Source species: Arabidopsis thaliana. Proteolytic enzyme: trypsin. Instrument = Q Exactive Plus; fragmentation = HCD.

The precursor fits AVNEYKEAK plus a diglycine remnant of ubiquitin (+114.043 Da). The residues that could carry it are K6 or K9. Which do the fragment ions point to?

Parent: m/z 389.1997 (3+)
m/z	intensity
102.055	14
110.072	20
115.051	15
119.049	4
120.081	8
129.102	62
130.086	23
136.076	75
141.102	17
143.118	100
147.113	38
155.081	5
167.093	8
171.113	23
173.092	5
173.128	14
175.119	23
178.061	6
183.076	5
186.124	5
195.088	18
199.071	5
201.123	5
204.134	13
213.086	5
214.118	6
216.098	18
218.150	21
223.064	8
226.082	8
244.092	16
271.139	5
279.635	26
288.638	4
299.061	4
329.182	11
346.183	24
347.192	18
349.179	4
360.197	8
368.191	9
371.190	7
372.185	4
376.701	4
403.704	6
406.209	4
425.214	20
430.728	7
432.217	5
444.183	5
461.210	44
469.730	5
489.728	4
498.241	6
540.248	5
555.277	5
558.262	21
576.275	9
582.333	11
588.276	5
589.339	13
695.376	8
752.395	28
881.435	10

The modified residue is K6: AVNEYK[GG]EAK. Judged by y1 at 147.113, y2 at 218.150 and y3 at 347.192, the fit is to K6 and not to K9.

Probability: 99%
Peak identities: 147.113 = y1; 218.150 = y2; 347.192 = y3; 752.395 = y5; 376.701 = y5++; 881.435 = y6; 498.241 = y7++; 171.113 = b2; 129.102 = y1-H2O; 130.086 = y1-NH3; 201.123 = y2-NH3; 329.182 = y3-H2O; 432.217 = y6-H2O++; 489.728 = y7-NH3++; 143.118 = a2; 186.124 = int(VN-CO); 214.118 = int(VN); 216.098 = int(NE-CO); 226.082 = int(NE-H2O); 244.092 = int(NE); 372.185 = int(K[GG]E); 406.209 = int(YK[GG]); 102.055 = imm E; 136.076 = imm Y